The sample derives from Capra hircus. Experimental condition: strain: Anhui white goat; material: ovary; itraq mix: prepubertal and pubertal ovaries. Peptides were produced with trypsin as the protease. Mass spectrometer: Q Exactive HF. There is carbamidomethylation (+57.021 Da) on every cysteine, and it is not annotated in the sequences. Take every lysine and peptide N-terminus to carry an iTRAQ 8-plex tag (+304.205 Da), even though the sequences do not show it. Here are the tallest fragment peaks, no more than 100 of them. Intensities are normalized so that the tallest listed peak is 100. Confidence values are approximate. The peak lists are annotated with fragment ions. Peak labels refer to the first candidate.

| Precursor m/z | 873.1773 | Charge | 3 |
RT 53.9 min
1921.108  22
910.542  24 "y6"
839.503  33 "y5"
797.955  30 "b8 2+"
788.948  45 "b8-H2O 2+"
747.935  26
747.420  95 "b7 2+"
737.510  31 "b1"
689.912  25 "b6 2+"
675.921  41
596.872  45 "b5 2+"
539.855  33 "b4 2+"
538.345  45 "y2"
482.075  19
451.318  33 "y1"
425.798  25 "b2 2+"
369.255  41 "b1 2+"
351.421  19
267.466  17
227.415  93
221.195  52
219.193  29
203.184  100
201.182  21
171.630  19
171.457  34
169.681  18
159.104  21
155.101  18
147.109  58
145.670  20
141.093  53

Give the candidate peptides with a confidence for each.
KLLDNWDTLASTLSK
P(correct): 99%